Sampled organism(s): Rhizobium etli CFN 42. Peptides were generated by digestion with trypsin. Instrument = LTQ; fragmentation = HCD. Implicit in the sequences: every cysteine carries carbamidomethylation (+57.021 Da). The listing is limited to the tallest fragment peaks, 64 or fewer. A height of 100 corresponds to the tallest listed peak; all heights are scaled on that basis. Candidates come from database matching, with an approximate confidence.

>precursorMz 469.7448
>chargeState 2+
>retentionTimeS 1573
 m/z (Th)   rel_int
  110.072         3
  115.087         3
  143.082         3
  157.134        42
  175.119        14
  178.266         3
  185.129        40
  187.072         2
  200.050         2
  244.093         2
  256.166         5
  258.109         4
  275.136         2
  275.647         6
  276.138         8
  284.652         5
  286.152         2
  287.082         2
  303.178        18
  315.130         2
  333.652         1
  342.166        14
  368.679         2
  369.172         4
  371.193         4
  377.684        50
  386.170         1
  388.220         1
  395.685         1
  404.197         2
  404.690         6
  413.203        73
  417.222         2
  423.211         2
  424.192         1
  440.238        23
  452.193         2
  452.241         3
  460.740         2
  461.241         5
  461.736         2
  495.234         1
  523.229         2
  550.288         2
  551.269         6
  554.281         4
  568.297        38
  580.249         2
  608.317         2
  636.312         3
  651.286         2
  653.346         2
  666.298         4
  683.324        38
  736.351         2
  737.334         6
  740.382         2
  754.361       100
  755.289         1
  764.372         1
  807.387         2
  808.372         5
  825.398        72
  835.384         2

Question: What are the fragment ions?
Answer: y1 +R 175.119, y2 +Q 303.178, y3 +H 440.238, y4 +Q 568.297, y4++ 284.652, y5 +D 683.324, y5++ 342.166, y6 +A 754.361, y6++ 377.684, y7 +A 825.398, y7++ 413.203, b2 +IA 185.129, b3 +A 256.166, b4 +D 371.193, b6 +QH 636.312, b7 +Q 764.372, y2-NH3 286.152, y3-NH3 423.211, y4-H2O 550.288, y4-NH3 551.269, y4-NH3++ 276.138, y5-NH3 666.298, y5-NH3++ 333.652, y6-H2O 736.351, y6-NH3 737.334, y6-H2O++ 368.679, y6-NH3++ 369.172, y7-H2O 807.387, y7-NH3 808.372, y7-H2O++ 404.197, y7-NH3++ 404.690, a2 157.134, a6 608.317, precursor-H2O++ 460.740, AA-CO internal 115.087, AA internal 143.082, AD internal 187.072, DQ internal 244.093, AAD internal 258.109, ADQ internal 315.130, AADQ internal 386.170, ADQH internal 452.193, immonium H 110.072

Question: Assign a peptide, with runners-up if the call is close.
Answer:
1) IAADQHQR (confidence 0.99)

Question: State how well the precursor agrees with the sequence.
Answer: Calc. m/z 469.7438, error +2.2 ppm.

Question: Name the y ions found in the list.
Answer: y1, y2, y3, y4, y5, y6 and y7.

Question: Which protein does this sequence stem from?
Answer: Thioredoxin (trxA2, Q2K362), residues 197 to 204.